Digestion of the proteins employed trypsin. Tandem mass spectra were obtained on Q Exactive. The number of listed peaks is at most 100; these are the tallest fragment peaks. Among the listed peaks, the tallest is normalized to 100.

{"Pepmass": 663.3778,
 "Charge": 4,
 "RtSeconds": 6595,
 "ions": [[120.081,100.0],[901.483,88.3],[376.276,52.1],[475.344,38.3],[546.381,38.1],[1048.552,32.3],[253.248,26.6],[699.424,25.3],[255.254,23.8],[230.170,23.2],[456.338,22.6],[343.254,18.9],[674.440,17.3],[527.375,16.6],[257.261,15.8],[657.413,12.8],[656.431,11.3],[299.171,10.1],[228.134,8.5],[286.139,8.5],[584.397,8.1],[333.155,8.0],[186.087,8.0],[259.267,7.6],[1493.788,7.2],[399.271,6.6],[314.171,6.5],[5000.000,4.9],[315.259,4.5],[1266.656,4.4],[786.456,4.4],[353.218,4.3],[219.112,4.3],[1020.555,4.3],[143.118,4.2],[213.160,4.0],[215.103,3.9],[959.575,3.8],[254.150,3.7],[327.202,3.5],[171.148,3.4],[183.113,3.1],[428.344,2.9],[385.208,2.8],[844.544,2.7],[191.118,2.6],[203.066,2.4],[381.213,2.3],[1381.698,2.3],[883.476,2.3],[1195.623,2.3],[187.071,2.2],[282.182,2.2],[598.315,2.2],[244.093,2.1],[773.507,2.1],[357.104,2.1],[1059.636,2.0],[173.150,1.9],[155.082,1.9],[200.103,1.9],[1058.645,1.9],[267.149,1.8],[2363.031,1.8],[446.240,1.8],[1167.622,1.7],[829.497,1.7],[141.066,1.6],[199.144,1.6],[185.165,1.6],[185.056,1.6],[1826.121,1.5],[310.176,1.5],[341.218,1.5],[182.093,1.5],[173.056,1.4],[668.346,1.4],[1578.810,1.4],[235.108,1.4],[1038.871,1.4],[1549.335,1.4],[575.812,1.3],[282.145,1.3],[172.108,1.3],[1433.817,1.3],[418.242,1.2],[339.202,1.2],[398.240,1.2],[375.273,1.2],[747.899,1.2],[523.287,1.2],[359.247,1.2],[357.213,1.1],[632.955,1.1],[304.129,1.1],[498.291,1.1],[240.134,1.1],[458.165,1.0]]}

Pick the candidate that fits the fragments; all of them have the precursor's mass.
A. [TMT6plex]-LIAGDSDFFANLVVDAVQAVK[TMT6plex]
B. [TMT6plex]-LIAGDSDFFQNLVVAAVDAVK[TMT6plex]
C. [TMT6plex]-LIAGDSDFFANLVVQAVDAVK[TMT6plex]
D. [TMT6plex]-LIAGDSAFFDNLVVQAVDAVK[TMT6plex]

Chosen: A ([TMT6plex]-LIAGDSDFFANLVVDAVQAVK[TMT6plex]). Matched fragment ions of the b and y series: 19 for A, 12 for B, 16 for C and 13 for D.

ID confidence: near certain
What each peak is:
* 120.081 = Imm-F
* 171.148 = internal-VV-CO
* 172.108 = internal-QA-CO
* 173.056 = internal-GD
* 185.056 = internal-DS-H2O
* 185.165 = internal-LV-CO
* 186.087 = internal-AN
* 187.071 = internal-DA
* 191.118 = internal-FA-CO
* 199.144 = internal-VV
* 200.103 = internal-QA
* 203.066 = internal-DS
* 213.160 = internal-LV
* 215.103 = internal-VD
* 219.112 = internal-FA
* 228.134 = internal-NL
* 230.170 = whole tag
* 244.093 = internal-AGD
* 286.139 = internal-VDA
* 299.171 = internal-ANL
* 314.171 = internal-VVD
* 315.259 = a1
* 327.202 = internal-NLV
* 333.155 = internal-FAN
* 343.254 = b1
* 359.247 = y1-NH3
* 376.276 = y1
* 385.208 = internal-VVDA
* 398.240 = internal-ANLV
* 428.344 = a2
* 446.240 = internal-FANL
* 456.338 = b2
* 475.344 = y2
* 527.375 = b3
* 546.381 = y3
* 584.397 = b4
* 656.431 = y4-H2O
* 657.413 = y4-NH3
* 674.440 = y4
* 699.424 = b5
* 773.507 = y5
* 786.456 = b6
* 844.544 = y6
* 883.476 = b7-H2O
* 901.483 = b7
* 959.575 = y7
* 1020.555 = a8
* 1048.552 = b8
* 1058.645 = y8
* 1167.622 = a9
* 1195.623 = b9
* 1266.656 = b10
* 1493.788 = b12